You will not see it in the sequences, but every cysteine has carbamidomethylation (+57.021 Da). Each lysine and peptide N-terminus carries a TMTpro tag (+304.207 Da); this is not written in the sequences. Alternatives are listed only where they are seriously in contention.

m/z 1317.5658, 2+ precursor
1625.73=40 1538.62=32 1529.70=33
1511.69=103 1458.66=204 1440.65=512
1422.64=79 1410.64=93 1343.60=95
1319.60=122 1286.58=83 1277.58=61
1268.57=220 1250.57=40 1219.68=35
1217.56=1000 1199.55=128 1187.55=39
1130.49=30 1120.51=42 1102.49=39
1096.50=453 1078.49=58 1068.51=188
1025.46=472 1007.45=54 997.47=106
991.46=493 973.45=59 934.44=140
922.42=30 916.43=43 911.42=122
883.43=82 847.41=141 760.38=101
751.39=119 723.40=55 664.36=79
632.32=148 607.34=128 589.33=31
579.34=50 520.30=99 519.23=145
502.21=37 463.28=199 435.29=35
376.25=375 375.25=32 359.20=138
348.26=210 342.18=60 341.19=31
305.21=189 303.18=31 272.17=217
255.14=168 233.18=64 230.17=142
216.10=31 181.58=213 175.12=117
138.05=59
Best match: ASGSGSCNAPGS(+79.97)PEGSSQLCSPR
Confidence: 0.99
PTMs: phosphorylation on S12
Intensity explained: 87%
From protein: Bridging integrator 2 (Bin2, D3Z6Q9)
Position in protein: 419-441
Species: Mus musculus
Measured neutral mass: 2633.117 Da
Residues the ladder does not order: P10-G11
Fragment assignments:
175.12 → y1
216.10 → int(SQ)
255.14 → y2-NH3
272.17 → y2
305.21 → cleaved tag
341.19 → y3-H2O
342.18 → y3-NH3
348.26 → a1
359.20 → y3
376.25 → b1
435.29 → a2
463.28 → b2
502.21 → y4-NH3
519.23 → y4
520.30 → b3
579.34 → a4
589.33 → b4-H2O
607.34 → b4
632.32 → y5
664.36 → b5
723.40 → a6
751.39 → b6
760.38 → y6
847.41 → y7
883.43 → a7
911.42 → b7
916.43 → y8-H2O
934.44 → y8
973.45 → y9-H2O
991.46 → y9
997.47 → a8
1007.45 → b8-H2O
1025.46 → b8
1068.51 → a9
1078.49 → b9-H2O
1096.50 → b9
1102.49 → y10-H2O
1120.51 → y10
1199.55 → y11-H2O
1217.56 → y11
1250.57 → b11
1268.57 → precursor-H3PO4 2+
1286.58 → y12-H3PO4
1319.60 → b12-H3PO4
1343.60 → y13-H3PO4
1440.65 → y14-H3PO4
1511.69 → y15-H3PO4
1538.62 → y14
1625.73 → y16-H3PO4

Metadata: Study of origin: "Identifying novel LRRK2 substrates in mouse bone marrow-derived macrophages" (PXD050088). Origin (species): Mus musculus. The sample: material: bone marrow-derived macrophages. Digestion protease: trypsin. The instrument was Orbitrap Eclipse, and the fragmentation method was HCD.